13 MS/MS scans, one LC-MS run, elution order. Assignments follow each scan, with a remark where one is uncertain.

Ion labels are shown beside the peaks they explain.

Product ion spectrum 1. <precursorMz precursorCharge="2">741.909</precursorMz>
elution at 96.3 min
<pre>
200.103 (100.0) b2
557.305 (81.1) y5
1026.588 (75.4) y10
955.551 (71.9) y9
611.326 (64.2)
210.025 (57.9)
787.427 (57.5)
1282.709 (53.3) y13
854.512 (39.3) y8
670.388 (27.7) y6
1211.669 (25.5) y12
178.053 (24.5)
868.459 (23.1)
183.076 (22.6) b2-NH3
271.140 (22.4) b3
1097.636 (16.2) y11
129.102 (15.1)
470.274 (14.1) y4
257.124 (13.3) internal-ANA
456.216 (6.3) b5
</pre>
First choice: AQANAATLAISPTPR at M+1 - 0.99
Elemental formula: C63H108N20O21
Matched intensity: 70%
Cleavages seen: 9 of 14
Precursor neutral mass: 1481.803 Da (M+1 peak)

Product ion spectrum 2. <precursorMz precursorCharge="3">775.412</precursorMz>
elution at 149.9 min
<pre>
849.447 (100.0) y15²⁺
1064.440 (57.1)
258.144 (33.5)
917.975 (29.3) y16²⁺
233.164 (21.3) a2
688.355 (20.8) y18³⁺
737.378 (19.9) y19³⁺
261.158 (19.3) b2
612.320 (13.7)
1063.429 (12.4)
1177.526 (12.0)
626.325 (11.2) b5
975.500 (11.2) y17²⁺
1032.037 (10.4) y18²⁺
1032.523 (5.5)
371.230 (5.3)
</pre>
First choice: LFLDHPQQILDRDTIGNATR at M+1 - 0.60
Precursor neutral mass: 2323.214 Da (M+1 peak)

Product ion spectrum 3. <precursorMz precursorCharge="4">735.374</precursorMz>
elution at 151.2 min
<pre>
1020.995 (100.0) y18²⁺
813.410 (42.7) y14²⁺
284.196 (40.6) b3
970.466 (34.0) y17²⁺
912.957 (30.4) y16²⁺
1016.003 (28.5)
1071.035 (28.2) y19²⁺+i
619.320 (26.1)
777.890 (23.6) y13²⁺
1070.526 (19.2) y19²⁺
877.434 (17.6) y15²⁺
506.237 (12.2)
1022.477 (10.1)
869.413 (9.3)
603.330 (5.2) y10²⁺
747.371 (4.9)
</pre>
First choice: GLIITGDQVTDAQASFDEHGRPQVNIR at M+1 - 0.85
Elemental formula: C125H201N39O43
Matched intensity: 79%
Cleavages seen: 9 of 26
Precursor neutral mass: 2937.467 Da (M+1 peak)

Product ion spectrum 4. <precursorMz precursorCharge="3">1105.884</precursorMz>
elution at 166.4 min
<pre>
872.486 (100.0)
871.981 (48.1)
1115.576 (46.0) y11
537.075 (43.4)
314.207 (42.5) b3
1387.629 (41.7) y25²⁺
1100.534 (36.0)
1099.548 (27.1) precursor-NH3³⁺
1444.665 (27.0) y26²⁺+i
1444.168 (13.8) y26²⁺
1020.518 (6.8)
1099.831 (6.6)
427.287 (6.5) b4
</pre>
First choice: SLLLLGEGHC(cam)FRDQVLEAC(cam)PTLNKGGEGSR at M+2 - 0.60
Precursor neutral mass: 3314.630 Da (M+2 peak)

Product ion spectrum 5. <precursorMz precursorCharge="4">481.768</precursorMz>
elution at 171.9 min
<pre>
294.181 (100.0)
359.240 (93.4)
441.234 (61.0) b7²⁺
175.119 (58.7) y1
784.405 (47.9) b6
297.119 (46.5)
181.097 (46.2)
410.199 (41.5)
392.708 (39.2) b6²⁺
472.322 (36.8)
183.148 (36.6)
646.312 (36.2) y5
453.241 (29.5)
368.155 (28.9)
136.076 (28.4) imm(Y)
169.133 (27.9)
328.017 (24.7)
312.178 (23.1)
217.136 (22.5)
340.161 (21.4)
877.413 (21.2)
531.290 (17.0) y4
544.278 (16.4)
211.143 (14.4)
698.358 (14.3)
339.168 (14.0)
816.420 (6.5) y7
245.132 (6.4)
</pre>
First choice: RVHYDIPLIGIDDLQR at M+1 - 0.90
Elemental formula: C86H139N25O25
Matched intensity: 31%
Cleavages seen: 6 of 15
Precursor neutral mass: 1923.043 Da (M+1 peak)

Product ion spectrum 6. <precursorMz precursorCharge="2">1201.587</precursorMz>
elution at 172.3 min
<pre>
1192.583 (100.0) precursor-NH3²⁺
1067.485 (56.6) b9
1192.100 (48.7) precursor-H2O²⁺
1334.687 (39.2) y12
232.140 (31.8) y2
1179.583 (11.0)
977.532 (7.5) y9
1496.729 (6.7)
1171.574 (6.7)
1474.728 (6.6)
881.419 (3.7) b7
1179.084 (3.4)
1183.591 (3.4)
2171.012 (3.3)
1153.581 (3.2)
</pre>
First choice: HTTQRQEADEVEILSGVFEGR at M+1 - 0.60
Precursor neutral mass: 2401.159 Da (M+1 peak)

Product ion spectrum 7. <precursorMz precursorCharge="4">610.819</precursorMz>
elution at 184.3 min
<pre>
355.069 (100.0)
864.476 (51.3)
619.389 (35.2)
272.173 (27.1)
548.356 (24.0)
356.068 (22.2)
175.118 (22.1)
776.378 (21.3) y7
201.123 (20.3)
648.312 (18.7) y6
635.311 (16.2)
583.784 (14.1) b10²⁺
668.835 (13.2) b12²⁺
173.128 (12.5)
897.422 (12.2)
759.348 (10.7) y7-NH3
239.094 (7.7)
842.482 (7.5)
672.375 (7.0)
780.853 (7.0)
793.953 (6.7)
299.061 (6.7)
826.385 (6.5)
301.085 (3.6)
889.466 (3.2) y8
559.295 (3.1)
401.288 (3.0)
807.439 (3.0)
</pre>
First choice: KHC(cam)LLNGLDDIGLTLQDSDAIK at M+1 - 0.60
Precursor neutral mass: 2439.247 Da (M+1 peak)

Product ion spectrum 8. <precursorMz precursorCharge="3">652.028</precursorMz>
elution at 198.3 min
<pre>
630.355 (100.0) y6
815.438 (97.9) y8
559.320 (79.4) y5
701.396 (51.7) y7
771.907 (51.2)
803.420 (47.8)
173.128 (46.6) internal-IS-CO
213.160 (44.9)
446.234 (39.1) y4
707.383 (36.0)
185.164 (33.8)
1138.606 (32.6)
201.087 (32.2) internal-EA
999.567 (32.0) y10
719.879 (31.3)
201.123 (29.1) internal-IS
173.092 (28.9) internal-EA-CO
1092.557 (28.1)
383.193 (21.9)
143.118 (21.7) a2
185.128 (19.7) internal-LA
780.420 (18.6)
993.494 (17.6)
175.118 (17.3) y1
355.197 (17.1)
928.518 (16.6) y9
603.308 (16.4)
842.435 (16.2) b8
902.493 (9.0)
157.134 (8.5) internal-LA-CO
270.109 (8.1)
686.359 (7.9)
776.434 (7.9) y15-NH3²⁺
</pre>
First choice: GISQQTNLLALNAAIEAAR - 0.60; alternatively SVAQQTNLLALNAAIEAAR - 0.30
The evidence is split between these peptides.
Precursor neutral mass: 1953.062 Da

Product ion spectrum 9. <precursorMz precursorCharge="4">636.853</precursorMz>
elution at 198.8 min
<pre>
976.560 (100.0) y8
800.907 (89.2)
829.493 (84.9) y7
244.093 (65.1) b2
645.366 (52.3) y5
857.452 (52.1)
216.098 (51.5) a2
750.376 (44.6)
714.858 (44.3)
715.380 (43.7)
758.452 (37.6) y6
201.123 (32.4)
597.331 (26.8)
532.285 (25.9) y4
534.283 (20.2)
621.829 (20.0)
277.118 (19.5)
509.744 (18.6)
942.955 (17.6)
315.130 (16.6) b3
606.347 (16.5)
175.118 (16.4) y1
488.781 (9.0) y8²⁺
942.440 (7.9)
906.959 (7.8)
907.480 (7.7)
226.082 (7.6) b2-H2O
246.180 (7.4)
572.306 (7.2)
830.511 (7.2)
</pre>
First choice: NEALARPVLTSSNTLFAILDNKR at M+1 - 0.85
Elemental formula: C111H187N33O35
Matched intensity: 49%
Cleavages seen: 8 of 22
Precursor neutral mass: 2543.383 Da (M+1 peak)

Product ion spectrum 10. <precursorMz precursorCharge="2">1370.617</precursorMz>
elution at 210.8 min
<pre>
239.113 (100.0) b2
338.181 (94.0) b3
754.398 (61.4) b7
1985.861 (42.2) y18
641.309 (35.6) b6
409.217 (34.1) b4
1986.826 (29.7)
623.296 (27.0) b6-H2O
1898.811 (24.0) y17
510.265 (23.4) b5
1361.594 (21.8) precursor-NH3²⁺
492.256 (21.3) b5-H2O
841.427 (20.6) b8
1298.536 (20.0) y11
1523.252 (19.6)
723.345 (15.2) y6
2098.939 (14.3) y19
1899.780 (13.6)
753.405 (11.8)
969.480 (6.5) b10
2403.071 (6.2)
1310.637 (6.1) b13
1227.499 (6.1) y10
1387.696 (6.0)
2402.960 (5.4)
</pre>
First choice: THVATMLSGANNLMAMDEEHFGLSY at M+1 - 0.98
Elemental formula: C117H179N31O39S3
Matched intensity: 86%
Cleavages seen: 12 of 24
Precursor neutral mass: 2739.219 Da (M+1 peak)

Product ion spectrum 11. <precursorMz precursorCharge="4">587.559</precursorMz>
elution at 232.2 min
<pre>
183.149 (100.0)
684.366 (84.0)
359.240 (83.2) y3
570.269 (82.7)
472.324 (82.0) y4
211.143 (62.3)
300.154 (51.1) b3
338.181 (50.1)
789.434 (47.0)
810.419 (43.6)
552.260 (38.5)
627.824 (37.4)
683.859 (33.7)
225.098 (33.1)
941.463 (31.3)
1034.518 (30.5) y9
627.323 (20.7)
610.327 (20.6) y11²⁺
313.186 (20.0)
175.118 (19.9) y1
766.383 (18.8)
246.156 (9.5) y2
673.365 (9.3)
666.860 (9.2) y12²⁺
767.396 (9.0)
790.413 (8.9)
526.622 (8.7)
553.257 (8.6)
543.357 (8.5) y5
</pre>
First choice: ADLVQQLDMLGKFDNDALLAR at M+1 - 0.90
Elemental formula: C102H168N28O33S
Matched intensity: 30%
Cleavages seen: 9 of 20
Precursor neutral mass: 2346.207 Da (M+1 peak)

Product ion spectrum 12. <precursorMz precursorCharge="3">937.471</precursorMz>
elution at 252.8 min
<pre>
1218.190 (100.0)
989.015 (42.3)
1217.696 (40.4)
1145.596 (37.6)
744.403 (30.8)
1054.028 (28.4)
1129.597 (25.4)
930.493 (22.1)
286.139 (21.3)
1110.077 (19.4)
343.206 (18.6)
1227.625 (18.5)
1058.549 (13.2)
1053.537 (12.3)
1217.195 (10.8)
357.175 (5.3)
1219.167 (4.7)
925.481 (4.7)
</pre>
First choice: unidentified
Precursor neutral mass: 2809.391 Da

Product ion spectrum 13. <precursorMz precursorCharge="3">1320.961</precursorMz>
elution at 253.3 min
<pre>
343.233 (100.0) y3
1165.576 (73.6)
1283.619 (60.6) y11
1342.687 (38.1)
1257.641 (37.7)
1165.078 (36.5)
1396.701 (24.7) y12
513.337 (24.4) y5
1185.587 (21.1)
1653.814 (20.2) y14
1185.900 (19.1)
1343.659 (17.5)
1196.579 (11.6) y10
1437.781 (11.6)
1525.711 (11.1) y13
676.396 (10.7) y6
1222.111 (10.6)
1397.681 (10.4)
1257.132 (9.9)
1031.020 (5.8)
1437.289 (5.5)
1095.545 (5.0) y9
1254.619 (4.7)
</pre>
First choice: LNFPDQDVAC(cam)VTGEGSIQM(ox)NIQELSTC(cam)MQYGLPVK at M+2 - 0.75; alternatively LN(deam)FPDQDVAC(cam)VTGEGSIQM(ox)NIQELSTC(cam)MQYGLPVK at M+1 - 0.05
Either deamidation, or the instrument picked a heavier isotope.
Precursor neutral mass: 3959.861 Da (M+2 peak)

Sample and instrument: The sample under study is from Pseudomonas putida KT2440. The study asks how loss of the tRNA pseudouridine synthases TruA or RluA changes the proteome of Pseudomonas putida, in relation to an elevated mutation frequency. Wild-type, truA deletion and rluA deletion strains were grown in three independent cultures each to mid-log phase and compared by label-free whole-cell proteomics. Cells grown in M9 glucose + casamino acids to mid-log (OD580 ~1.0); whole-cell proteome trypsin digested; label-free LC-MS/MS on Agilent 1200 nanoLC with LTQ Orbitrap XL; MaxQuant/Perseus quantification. The protein sample was treated with trypsin for digestion. Instrument for these spectra: LTQ Orbitrap XL.